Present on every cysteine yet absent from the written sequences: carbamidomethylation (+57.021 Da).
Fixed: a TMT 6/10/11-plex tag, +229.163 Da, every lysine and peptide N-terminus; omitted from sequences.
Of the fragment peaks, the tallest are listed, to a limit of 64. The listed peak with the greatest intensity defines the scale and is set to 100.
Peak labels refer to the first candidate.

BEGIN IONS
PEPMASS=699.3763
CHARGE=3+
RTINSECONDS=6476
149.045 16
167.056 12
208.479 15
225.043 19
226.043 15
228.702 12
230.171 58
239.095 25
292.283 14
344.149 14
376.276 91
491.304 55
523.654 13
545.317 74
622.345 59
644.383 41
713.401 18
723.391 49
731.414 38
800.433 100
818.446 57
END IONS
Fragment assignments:
800.433: b6-H2O
376.276: y1
545.317: b3
622.345: y3
230.171: whole tag
818.446: b6
491.304: y2
723.391: y4
644.383: b4
731.414: b5
713.401: b5-H2O
344.149: internal-VED
Candidate: SIDVSSLVEDVTMDK, high
Mass error: -2.6 ppm | Explained intensity: 82% | Backbone bonds with an ion: 8 of 14 | Precursor neutral mass: 2095.107 Da

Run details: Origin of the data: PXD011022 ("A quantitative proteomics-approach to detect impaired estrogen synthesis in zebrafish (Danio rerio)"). The sample was sourced from Danio rerio. Experimental condition: material: testis; time: 21 days exposure. Protein digestion was performed with trypsin. MS instrument: Q Exactive.